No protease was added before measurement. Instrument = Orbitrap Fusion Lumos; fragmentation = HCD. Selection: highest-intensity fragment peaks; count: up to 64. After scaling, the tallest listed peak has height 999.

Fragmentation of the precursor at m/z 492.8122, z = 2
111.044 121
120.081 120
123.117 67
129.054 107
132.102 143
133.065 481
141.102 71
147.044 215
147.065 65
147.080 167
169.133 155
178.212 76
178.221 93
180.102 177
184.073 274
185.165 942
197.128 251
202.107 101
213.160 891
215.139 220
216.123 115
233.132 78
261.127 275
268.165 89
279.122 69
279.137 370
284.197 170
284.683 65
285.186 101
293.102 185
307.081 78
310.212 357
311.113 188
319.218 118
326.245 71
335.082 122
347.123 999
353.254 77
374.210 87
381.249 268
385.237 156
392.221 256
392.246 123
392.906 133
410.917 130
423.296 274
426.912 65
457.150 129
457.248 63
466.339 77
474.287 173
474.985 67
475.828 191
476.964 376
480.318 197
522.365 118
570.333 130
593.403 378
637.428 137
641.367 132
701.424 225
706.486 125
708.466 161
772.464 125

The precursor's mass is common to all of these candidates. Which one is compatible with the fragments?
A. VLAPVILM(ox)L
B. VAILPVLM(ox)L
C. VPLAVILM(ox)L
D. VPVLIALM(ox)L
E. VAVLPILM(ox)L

The answer is A.

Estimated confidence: near certain
Peak identities: y1 +L 132.102, y2 +M(ox) 279.137, y3 +L 392.221, y6 +PVI 701.424, y7 +A 772.464, b2 +VL 213.160, b3 +A 284.197, b4 +P 381.249, b5 +V 480.318, b6 +I 593.403, b7 +L 706.486, y2-CH4SO 215.139, y2-H2O 261.127, y3-H2O 374.210, y6-CH4SO 637.428, y7-CH4SO 708.466, a2 185.165, a4 353.254, internal APV 268.165, internal PVI 310.212, internal VIL 326.245, internal PVIL 423.296, internal PVILM(ox) 570.333